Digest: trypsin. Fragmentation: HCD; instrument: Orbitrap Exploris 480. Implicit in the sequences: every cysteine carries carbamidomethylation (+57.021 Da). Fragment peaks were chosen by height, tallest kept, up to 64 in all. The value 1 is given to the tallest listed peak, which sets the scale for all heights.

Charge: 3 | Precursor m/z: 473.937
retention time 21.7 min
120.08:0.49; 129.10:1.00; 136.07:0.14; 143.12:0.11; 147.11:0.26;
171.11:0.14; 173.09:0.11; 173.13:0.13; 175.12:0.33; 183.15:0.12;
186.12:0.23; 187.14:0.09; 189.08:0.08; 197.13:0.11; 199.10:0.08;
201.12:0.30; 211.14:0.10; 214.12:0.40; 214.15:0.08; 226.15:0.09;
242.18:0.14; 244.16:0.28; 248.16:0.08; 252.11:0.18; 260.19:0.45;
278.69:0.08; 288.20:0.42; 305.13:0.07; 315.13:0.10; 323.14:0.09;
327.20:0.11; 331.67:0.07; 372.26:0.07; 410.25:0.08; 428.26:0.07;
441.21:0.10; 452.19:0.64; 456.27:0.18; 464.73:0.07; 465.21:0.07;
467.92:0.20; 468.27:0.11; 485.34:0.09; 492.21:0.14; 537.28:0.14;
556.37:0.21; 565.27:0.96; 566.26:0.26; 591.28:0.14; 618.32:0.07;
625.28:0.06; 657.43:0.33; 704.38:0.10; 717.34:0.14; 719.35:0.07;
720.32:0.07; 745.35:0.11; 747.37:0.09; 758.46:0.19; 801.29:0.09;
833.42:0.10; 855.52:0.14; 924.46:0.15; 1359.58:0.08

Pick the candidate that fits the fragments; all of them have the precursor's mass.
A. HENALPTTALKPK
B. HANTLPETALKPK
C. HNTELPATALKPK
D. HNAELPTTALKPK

The answer is D, HNAELPTTALKPK. Match counts for b and y ions: 12 for A, 9 for B, 8 for C and 14 for D.

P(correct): 0.99
Labelled peaks:
y1-18: 129.10
y1: 147.11
y2-18: 226.15
y2: 244.16
b2: 252.11
y5^2: 278.69
b3-18: 305.13
internal NAE: 315.13
b3: 323.14
b6^2: 331.67
y3: 372.26
y8^2: 428.26
b4: 452.19
parent-18^3: 467.92
parent-17^3: 468.27
y4: 485.34
a5: 537.28
y5: 556.37
b5: 565.27
y6: 657.43
b7-18: 745.35
y7: 758.46
y8: 855.52